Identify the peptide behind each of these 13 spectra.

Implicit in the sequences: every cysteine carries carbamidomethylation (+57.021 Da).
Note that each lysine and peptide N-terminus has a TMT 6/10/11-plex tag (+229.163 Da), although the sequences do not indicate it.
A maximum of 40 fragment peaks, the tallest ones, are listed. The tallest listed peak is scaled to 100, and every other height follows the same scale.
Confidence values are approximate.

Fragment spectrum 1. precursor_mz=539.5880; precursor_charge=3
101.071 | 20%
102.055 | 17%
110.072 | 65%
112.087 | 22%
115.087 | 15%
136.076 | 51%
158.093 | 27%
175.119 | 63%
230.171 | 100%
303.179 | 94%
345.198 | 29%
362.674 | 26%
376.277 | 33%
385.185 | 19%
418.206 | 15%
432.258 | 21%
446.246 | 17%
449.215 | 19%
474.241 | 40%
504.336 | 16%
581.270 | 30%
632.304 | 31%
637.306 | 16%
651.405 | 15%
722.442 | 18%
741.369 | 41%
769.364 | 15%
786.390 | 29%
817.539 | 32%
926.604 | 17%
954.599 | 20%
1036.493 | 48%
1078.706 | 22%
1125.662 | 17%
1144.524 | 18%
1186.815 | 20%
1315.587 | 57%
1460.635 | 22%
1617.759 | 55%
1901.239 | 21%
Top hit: DEYRQDYDAGR
Chance of being right: 0.99
Other contenders: n/a
Fragment assignments:
101.07	Imm-Q
102.06	Imm-E
112.09	Imm-R-NH3
136.08	Imm-Y
158.09	y1-NH3+
175.12	y1+
230.17	intact tag
303.18	y3+
345.20	b1+
418.21	y4+
446.25	a2+
449.22	int. EYR
474.24	b2+
581.27	y5+
637.31	b3+
1036.49	b6+

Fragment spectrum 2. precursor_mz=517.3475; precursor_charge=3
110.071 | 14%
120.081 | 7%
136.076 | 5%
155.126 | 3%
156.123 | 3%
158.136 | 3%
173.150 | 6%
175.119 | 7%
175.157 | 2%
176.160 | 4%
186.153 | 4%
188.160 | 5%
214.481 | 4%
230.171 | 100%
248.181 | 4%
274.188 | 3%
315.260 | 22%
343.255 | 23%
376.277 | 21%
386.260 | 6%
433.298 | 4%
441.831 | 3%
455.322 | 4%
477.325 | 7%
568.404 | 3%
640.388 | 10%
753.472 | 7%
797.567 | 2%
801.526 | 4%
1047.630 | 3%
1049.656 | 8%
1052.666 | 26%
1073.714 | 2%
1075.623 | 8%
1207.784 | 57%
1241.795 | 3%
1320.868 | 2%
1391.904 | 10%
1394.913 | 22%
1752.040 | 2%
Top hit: IPKIYTK
Chance of being right: 0.99
Other contenders: n/a
Fragment assignments:
136.08	Imm-Y
230.17	intact tag
315.26	a1+
343.26	b1+
376.28	y1+
477.33	y2+
568.40	int. PKI
640.39	y3+
753.47	y4+
797.57	b3+
1073.71	b5+
1207.78	y6+

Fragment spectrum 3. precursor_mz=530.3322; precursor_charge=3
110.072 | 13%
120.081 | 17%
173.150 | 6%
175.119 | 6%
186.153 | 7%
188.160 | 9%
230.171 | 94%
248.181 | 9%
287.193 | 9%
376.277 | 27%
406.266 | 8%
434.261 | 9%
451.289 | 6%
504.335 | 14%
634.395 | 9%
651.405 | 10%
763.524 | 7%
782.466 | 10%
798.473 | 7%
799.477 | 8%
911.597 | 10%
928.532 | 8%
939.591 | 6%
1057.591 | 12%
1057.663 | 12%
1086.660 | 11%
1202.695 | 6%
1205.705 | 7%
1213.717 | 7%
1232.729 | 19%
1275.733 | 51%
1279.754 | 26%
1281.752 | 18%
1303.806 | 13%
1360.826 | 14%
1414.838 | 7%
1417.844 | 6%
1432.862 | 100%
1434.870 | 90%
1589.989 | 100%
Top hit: GFKFFQK
Chance of being right: 0.90
Other contenders: n/a
Fragment assignments:
120.08	Imm-F
230.17	intact tag
287.19	b1+
376.28	y1+
406.27	a2+
434.26	b2+
504.34	y2+
651.41	y3+
763.52	a3+
798.47	y4+
1213.72	b6+

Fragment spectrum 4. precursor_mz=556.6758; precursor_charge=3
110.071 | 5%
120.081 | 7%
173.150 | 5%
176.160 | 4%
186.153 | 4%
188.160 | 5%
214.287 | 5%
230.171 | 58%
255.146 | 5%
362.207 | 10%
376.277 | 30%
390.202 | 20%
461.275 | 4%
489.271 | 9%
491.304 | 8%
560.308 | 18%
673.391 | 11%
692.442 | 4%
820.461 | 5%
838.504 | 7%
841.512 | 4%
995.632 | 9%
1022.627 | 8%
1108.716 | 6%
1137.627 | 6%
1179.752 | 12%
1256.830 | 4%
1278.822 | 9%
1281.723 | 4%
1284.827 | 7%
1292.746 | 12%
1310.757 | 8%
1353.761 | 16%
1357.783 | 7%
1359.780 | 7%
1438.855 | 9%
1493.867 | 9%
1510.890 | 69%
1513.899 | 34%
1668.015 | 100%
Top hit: CVAIFKDK
Chance of being right: 0.99
Other contenders: n/a
Fragment assignments:
120.08	Imm-F
230.17	intact tag
362.21	a1+
376.28	y1+
390.20	b1+
461.28	a2+
489.27	b2+
491.30	y2+
560.31	b3+
673.39	b4+
820.46	b5+
995.63	y4+
1108.72	y5+
1179.75	y6+
1278.82	y7+
1292.75	b7+
1668.02	p+

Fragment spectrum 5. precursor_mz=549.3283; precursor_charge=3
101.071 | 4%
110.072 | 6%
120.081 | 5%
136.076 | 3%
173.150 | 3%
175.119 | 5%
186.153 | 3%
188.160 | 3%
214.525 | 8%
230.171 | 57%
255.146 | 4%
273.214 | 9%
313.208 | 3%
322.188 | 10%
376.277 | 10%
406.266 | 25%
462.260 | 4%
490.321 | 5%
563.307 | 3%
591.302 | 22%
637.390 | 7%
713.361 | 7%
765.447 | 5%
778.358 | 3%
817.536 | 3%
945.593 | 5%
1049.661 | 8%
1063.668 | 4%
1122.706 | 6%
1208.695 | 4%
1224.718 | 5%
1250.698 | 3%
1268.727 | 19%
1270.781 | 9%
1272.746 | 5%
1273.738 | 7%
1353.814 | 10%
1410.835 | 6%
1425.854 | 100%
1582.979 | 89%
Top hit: M(+15.99)FKQFNK
Chance of being right: 0.90
Other contenders: n/a
Fragment assignments:
101.07	Imm-Q
120.08	Imm-F
230.17	intact tag
376.28	y1+
490.32	y2+
637.39	y3+
765.45	y4+
817.54	b3-CH4SO+
945.59	b4-CH4SO+
1122.71	y5+

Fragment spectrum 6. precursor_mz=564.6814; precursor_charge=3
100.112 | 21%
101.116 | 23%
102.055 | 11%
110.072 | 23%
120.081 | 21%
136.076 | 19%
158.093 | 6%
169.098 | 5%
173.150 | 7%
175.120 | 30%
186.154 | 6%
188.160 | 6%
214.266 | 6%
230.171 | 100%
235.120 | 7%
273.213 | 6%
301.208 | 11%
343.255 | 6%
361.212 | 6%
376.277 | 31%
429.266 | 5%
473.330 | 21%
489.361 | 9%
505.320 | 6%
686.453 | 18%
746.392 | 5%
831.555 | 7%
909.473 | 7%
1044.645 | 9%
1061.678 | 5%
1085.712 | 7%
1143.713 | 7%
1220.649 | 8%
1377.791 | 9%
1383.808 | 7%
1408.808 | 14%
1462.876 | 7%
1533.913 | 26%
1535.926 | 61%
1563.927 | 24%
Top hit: MLKVEQEK
Chance of being right: 0.90
Other contenders: n/a
Fragment assignments:
102.06	Imm-E
230.17	intact tag
361.21	b1+
376.28	y1+
505.32	y2+
831.56	b3+

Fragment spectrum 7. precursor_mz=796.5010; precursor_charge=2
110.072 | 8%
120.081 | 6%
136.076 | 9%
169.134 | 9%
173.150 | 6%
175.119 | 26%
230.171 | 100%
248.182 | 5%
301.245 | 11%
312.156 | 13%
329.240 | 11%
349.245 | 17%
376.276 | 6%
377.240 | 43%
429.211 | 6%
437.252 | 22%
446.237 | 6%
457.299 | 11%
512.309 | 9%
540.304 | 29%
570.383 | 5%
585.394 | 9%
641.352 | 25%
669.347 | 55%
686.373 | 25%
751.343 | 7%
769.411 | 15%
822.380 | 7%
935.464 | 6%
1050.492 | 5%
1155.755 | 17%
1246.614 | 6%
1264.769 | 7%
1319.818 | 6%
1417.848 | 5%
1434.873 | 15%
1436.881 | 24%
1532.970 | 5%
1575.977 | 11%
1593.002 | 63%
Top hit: VQILKDYVR
Chance of being right: 0.99
Other contenders: n/a
Fragment assignments:
136.08	Imm-Y
175.12	y1+
230.17	intact tag
301.25	a1+
329.24	b1+
437.25	y3+
457.30	b2+
570.38	b3+
1155.76	b6+

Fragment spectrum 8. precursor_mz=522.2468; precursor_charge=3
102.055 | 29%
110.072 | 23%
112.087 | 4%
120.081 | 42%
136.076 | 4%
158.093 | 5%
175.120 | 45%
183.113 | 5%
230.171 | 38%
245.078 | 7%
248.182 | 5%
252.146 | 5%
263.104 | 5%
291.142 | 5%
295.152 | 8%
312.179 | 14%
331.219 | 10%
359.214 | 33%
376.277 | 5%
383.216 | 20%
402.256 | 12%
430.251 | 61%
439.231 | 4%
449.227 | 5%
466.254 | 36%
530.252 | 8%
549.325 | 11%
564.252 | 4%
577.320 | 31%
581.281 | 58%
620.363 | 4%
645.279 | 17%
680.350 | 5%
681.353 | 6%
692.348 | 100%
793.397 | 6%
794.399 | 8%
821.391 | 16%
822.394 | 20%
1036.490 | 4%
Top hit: EAFDEVDM(+15.99)AHR
Chance of being right: 0.99
Other contenders: n/a
Fragment assignments:
102.06	Imm-E
110.07	Imm-H
112.09	Imm-R-NH3
120.08	Imm-F
158.09	y1-NH3+
175.12	y1+
230.17	intact tag
245.08	int. DE
263.10	int. FD
295.15	y2-NH3+
312.18	y2+
331.22	a1+
359.21	b1+
383.22	y3+
402.26	a2+
430.25	b2+
466.25	y4-CH4SO+
530.25	y4+
549.33	a3+
577.32	b3+
581.28	y5-CH4SO+
645.28	y5+
680.35	y6-CH4SO+
692.35	b4+
793.40	a5+
821.39	b5+

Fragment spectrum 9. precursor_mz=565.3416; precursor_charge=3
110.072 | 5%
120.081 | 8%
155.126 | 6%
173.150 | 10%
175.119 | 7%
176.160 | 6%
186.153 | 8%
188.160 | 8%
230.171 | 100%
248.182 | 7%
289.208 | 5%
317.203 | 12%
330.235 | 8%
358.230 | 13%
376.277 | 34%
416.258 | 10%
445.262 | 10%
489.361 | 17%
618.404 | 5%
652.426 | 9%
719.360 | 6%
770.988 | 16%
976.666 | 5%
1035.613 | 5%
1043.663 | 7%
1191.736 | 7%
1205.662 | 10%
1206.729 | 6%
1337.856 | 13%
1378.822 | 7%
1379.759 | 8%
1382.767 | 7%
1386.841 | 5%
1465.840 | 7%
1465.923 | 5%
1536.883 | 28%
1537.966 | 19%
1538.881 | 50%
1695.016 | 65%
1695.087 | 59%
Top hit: SWSEKELK
Chance of being right: 0.99
Other contenders: n/a
Fragment assignments:
230.17	intact tag
289.21	a1+
317.20	b1+
376.28	y1+
489.36	y2+
618.40	y3+
719.36	b4+
1191.74	y6+
1205.66	b6+

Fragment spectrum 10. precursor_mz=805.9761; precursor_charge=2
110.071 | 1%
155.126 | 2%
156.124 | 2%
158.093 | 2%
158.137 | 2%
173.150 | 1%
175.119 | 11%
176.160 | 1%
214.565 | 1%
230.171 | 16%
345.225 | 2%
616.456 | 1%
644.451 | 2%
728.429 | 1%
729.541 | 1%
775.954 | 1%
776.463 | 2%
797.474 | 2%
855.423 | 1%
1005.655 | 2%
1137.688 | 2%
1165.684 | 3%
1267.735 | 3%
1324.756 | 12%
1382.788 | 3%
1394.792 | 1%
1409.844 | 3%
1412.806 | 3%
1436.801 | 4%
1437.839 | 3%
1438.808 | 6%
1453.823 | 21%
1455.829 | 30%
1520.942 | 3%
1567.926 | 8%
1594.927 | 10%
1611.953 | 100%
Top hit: GKITFCTGIR
Chance of being right: 0.90
Other contenders: n/a
Fragment assignments:
158.09	y1-NH3+
175.12	y1+
230.17	intact tag
345.23	y3+
616.46	a2+
644.45	b2+
729.54	a3+
1005.66	b5+
1137.69	a6+
1165.68	b6+
1324.76	y9+

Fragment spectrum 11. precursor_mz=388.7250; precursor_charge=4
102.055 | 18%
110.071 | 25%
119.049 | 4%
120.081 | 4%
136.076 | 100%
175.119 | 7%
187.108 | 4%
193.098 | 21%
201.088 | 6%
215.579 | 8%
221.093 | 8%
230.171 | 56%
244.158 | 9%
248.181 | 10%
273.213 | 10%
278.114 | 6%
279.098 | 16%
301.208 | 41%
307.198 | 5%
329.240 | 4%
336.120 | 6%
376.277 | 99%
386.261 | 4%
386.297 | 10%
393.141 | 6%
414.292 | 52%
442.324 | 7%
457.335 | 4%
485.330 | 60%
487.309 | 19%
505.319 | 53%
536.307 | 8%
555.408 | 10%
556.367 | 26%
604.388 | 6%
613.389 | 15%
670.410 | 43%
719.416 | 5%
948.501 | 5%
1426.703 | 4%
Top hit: ALAAGGYDVEK
Chance of being right: 0.99
Other contenders: n/a
Fragment assignments:
102.06	Imm-E
136.08	Imm-Y
193.10	int. GY-CO
221.09	int. GY
230.17	intact tag
244.16	y2-H2O++
273.21	a1+
278.11	int. GGY
279.10	int. YD
301.21	b1+
336.12	int. GYD
376.28	y1+
386.30	a2+
393.14	int. GGYD
414.29	b2+
457.34	a3+
485.33	b3+
487.31	y2-H2O+
505.32	y2+
556.37	b4+
604.39	y3+
613.39	b5+
670.41	b6+
719.42	y4+
948.50	b8+

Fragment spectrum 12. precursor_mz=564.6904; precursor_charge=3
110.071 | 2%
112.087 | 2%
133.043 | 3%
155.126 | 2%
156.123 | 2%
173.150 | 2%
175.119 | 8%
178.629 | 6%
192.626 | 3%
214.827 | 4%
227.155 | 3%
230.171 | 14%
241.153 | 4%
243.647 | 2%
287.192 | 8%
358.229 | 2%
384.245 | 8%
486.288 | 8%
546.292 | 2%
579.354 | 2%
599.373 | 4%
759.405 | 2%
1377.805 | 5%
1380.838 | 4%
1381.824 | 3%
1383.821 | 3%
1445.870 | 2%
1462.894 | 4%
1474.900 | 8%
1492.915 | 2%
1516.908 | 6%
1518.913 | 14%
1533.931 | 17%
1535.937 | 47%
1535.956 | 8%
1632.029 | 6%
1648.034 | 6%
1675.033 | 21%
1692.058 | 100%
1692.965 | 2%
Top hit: GCVVGTKKR
Chance of being right: 0.90
Other contenders: n/a
Fragment assignments:
112.09	Imm-R-NH3
133.04	Imm-C(cam)
175.12	y1+
230.17	intact tag
287.19	b1+
546.29	b3+
1692.06	p+

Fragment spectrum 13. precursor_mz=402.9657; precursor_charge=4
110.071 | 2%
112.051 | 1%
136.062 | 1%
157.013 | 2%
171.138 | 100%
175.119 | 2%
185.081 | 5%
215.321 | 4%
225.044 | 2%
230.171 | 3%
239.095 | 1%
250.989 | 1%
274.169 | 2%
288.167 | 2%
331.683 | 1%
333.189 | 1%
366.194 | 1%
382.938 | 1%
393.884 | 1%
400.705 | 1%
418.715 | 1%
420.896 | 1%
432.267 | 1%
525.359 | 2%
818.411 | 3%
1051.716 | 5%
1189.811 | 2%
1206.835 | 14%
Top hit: HAHSSSLQQAASR
Chance of being right: 0.90
Other contenders: n/a
Fragment assignments:
110.07	Imm-H
175.12	y1+
230.17	intact tag
288.17	b3++
331.68	b4++
333.19	y3+
366.19	b5-H2O++
418.72	b6++
818.41	b6-H2O+

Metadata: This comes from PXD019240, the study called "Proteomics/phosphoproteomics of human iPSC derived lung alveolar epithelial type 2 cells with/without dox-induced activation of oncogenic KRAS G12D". The sample was sourced from Homo sapiens. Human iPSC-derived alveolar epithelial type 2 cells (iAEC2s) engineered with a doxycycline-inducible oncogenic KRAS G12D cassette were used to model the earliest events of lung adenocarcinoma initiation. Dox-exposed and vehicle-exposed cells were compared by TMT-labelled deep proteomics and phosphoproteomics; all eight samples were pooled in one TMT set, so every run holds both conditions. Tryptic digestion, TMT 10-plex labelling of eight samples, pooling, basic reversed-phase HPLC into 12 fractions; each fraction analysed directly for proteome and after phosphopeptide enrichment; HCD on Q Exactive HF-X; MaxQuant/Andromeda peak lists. The protein sample was treated with trypsin for digestion. MS used: Q Exactive HF-X. Note that fragments of known charge are reported as if singly charged.